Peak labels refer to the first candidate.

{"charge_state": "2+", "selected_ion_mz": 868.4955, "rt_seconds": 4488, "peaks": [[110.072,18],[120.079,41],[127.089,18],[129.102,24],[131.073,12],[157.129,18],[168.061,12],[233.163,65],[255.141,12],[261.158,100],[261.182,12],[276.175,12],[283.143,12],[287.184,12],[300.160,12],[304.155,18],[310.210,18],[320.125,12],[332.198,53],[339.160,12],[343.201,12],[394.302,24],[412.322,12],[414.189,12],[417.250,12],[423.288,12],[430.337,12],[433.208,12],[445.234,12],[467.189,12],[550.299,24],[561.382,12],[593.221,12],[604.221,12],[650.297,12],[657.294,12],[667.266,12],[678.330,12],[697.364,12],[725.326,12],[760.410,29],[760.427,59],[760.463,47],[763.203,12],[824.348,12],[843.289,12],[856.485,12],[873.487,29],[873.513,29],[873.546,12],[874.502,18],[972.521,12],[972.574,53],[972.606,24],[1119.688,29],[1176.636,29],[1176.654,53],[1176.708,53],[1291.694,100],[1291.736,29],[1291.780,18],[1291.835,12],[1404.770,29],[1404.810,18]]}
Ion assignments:
y(2) +ER: 304.155
y(4) +VF: 550.299
y(6) +PL: 760.427
y(7) +L: 873.513
y(8) +V: 972.574
y(10) +GF: 1176.654
y(11) +D: 1291.694
y(12) +L: 1404.770
b(2) +FL: 261.158
b(3) +A: 332.198
y(3)-H2O: 433.208
y(7)-NH3: 856.485
a(2): 233.163
int. VLP: 310.210
int. GFVL: 417.250
imm. F: 120.079
Hits:
1) FLALDGFVLPLVFER, probability 0.99
Share of listed intensity explained: 46% | Backbone bonds with an ion: 9 of 14 | Observed mass: 1734.976 Da | Order taken from the database: F1-L2, G6-F7, P10-L11, V12-F13, E14-R15

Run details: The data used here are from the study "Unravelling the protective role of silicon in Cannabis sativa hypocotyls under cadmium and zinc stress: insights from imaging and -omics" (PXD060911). The sample derives from Cannabis sativa. Conditions of this sample: material: hypocotyl; treatment: cadmium + silicon. Proteolysis: trypsin. Data were collected with CID fragmentation on TripleTOF 6600.